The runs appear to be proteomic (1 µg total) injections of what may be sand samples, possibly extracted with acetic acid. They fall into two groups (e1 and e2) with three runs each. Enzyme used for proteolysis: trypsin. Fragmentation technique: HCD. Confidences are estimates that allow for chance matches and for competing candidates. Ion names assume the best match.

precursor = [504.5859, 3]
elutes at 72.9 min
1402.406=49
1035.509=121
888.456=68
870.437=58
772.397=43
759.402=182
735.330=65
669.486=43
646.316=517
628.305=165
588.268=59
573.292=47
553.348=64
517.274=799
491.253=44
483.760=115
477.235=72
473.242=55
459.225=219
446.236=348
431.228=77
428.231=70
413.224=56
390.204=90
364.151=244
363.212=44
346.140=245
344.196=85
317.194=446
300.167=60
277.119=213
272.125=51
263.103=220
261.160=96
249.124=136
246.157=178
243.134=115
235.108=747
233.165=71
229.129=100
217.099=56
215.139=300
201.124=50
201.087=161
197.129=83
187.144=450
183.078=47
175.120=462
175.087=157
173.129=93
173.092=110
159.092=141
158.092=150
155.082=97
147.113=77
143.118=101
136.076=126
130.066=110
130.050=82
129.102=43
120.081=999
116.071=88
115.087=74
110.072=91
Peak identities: y1 = 175.120 | y2 = 246.157 | y3 = 317.194 | y4 = 446.236 | y5 = 517.274 | y6 = 646.316 | y7 = 759.402 | y9 = 1035.509 | b2 = 263.103 | b3 = 364.151 | b4 = 477.235 | y1-NH3 = 158.092 | y2-NH3 = 229.129 | y3-NH3 = 300.167 | y4-H2O = 428.231 | y6-H2O = 628.305 | y8-H2O = 870.437 | b3-H2O = 346.140 | b4-H2O = 459.225 | b6-H2O = 735.330 | a2 = 235.108 | int EA-CO = 173.092 | int EA-H2O = 183.078 | int TI-CO = 187.144 | int TI-H2O = 197.129 | int EA = 201.087 | int TI = 215.139 | int IF-CO = 233.165 | int EL = 243.134 | int FT = 249.124 | int IF = 261.160 | int AEA = 272.125 | int FE = 277.119 | int IFE = 390.204 | int TIFE = 491.253 | F immonium = 120.081
Best match: DFTIFELEAEAAR
Probability correct: 0.99
Alternative assignments: none
Formula: C68H102N16O23; Theoretical neutral mass: 1510.7304 Da; Cleavages seen: 10 of 12; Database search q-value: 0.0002; Neutral mass: 1510.736 Da; Residues the ladder does not order: D1-F2, F5-E6